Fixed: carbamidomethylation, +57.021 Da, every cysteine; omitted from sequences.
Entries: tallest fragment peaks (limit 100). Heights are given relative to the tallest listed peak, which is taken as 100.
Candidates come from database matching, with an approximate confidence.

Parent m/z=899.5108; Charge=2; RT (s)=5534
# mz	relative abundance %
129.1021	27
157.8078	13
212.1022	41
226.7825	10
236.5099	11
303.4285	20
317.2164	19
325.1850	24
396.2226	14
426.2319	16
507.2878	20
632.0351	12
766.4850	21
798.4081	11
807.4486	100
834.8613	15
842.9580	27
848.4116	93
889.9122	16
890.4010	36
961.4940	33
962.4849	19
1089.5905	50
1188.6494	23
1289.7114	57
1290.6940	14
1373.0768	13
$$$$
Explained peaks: 317.2164 [y3 +GLK]; 848.4116 [y8]; 961.4940 [y9 +I]; 1089.5905 [y10 +K]; 1188.6494 [y11 +V]; 1289.7114 [y12 +T]; 807.4486 [y15 2+ +PNI]; 842.9580 [y16 2+ +A]; 396.2226 [b4]; 129.1021 [y1-H2O]; 212.1022 [internal PN]; 325.1850 [internal PNI]; 426.2319 [internal PNIT]
Proposed peptide: IAPNITVKIPMTSDGLK
Match confidence: 99%
Lower-ranked matches: none close
Mods: none
Elemental formula: C80H140N20O24S
Calculated mass: 1797.0070 Da
Error: +0.0 ppm
Intensity explained: 69%
Taxon: Bacillus atrophaeus
Precursor neutral mass: 1797.007 Da
Order not fixed by the main ion series: P3-N4, P10-D14, G15-K17

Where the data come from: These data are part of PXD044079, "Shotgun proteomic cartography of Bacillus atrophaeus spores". The specimen is from Bacillus atrophaeus ATCC 9372. Experimental condition: strain: ATCC 9372; material: spores; extract: SDS-PAGE single band, trypsin digest. The protease here was trypsin. Instrument = Q Exactive HF.